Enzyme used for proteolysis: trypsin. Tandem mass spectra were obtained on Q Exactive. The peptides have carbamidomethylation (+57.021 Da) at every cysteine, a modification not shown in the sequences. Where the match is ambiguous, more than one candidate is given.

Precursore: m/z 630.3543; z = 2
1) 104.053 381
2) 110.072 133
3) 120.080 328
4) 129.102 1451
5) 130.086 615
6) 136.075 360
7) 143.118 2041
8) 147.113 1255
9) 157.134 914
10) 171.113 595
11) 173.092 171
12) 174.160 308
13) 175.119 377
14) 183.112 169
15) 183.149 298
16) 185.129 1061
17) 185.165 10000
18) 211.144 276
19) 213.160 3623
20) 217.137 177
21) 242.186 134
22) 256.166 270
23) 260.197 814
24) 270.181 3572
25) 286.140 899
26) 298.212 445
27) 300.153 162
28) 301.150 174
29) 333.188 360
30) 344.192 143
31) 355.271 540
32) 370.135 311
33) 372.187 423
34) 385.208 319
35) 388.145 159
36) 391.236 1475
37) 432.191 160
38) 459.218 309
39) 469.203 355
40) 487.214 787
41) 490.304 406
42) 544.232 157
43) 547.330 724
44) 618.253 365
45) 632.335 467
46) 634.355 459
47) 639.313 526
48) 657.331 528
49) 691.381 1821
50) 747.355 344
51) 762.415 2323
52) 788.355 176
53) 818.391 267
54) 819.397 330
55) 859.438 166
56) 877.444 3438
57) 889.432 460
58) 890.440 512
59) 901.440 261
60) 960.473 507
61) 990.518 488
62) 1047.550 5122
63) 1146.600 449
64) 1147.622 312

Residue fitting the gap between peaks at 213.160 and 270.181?
The gap is 57.021, which matches glycine (G), residue mass 57.021.

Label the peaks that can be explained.
ion	m/z
imm(M)	104.053
y1-H2O	129.102
y1-NH3	130.086
int GI-CO	143.118
y1	147.113
int GI	171.113
a2	185.165
b2	213.160
a3	242.186
y2	260.197
b3	270.181
int GID	286.140
int IDA	300.153
int GSGV	301.150
int VGID	385.208
y3	391.236
y4	490.304
y5	547.330
y6	634.355
y7	691.381
y8	762.415
y9-H2O	859.438
y9	877.444
y10	990.518
y11	1047.550

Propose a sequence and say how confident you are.
1) IVGIDAGSGVMLK | confident, 99%

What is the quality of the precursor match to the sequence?
The m/z should be 630.3550 in theory, so the error is -1.2 ppm.